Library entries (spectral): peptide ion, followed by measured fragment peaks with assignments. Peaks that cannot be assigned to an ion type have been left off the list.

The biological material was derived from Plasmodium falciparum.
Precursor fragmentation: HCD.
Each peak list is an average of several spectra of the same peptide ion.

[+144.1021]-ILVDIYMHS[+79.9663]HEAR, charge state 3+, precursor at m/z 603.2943
  585.37 (999) b4
  136.08 (873) immonium Y
  110.07 (759) immonium H
  246.16 (515) y2
  145.11 (478) cleaved tag
  581.28 (327) y5-H3PO4
  718.34 (313) y6-H3PO4
  175.12 (279) y1
  359.67 (274) y6-H3PO4²⁺
  258.19 (254) b1
  371.28 (229) b2
  698.46 (218) b5
  512.26 (202) y4
  328.19 (178) internal LVD
  470.35 (177) b3
  849.38 (122) y7-H3PO4
  230.20 (119) a1
  375.20 (103) y3
  185.16 (89) internal LV-CO
  269.11 (82) internal MH
  1012.44 (74) y8-H3PO4
  158.09 (69) y1-NH3
  201.12 (66) internal DI-CO
  267.11 (57) internal HE
  425.20 (49) y7-H3PO4²⁺
  861.52 (49) b6
  213.16 (48) internal LV
  249.16 (48) internal IY-CO
  291.14 (48) y5-H3PO4²⁺
  442.35 (47) a3
  441.27 (43) internal LVDI
  357.19 (41) y3-H2O
  670.46 (38) a5
  506.73 (37) y8-H3PO4²⁺
  563.27 (35) y9-H3PO4²⁺
  229.13 (34) y2-NH3
  495.23 (33) y4-NH3
  277.15 (33) internal IY
  215.10 (33) internal VD
  1240.55 (30) y10-H3PO4
  392.18 (30) internal DIY
  229.12 (30) internal DI
Match confidence: 99%

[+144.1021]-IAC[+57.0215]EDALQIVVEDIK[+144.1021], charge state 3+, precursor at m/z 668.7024
  804.37 (999) b6
  291.21 (803) y1
  404.30 (745) y2
  733.33 (461) b5
  747.44 (455) y5
  1045.51 (376) b8
  648.37 (345) y4
  846.51 (305) y6
  917.45 (305) b7
  519.33 (233) y3
  242.15 (196) internal LQ
  145.11 (151) cleaved tag
  102.06 (139) immonium E
  959.59 (129) y7
  101.07 (111) immonium Q
  618.30 (108) b4
  489.26 (105) b3
  201.12 (103) internal VE-CO
  171.15 (95) internal VV-CO
  229.12 (74) internal VE
  630.36 (71) y4-H2O
  185.16 (71) internal IV-CO
  1158.59 (71) b9
  258.19 (67) b1
  199.14 (64) internal VV
  344.14 (63) internal VED
  213.16 (60) internal IV
  214.15 (58) internal LQ-CO
  245.08 (52) internal ED
  1087.65 (45) y8
  227.07 (28) internal ED-H2O
Match confidence: 99%